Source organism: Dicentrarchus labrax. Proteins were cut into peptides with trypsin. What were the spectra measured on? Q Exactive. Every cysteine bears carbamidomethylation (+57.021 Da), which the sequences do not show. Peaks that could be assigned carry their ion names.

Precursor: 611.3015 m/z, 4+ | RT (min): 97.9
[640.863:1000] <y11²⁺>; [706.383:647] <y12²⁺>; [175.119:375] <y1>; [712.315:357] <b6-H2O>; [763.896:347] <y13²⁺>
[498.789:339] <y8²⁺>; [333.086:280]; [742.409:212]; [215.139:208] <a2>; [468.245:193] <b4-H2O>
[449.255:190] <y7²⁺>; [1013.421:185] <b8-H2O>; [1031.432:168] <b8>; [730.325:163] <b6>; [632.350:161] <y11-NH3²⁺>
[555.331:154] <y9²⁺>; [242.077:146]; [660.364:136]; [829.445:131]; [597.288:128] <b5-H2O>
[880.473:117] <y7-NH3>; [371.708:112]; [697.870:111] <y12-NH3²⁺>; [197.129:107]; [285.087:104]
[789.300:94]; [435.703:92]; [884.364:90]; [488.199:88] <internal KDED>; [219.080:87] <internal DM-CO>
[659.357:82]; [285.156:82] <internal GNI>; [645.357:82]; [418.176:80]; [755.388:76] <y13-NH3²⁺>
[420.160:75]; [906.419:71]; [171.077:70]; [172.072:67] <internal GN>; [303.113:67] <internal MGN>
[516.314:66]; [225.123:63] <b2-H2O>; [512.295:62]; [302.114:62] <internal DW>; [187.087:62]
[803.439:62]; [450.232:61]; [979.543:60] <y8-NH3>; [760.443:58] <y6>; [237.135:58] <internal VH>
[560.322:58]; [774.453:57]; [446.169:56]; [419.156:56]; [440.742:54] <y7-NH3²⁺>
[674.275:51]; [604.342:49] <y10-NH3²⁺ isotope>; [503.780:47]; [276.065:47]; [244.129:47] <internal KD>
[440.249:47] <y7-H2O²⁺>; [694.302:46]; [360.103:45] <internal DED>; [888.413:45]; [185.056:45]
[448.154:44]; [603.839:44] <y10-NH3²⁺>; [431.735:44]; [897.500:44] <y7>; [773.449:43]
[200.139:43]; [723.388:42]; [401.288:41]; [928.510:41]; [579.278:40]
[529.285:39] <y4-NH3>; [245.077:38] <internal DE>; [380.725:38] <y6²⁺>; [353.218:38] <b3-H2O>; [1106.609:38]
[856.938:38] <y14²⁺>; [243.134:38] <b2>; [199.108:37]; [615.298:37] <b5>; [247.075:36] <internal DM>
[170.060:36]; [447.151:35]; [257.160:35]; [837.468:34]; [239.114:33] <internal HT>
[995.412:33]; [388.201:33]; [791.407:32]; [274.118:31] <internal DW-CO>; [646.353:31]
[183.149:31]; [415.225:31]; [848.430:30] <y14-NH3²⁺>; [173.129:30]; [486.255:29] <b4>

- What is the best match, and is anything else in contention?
  ELKDEDWDMGNIVHTLTNRR (confident)

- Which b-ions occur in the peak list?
  b2, b4, b5, b6 and b8.

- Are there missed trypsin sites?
  It contains 2, located after K3 and R19.

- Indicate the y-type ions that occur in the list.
  y1, y6, y7, y8, y9, y11, y12, y13 and y14.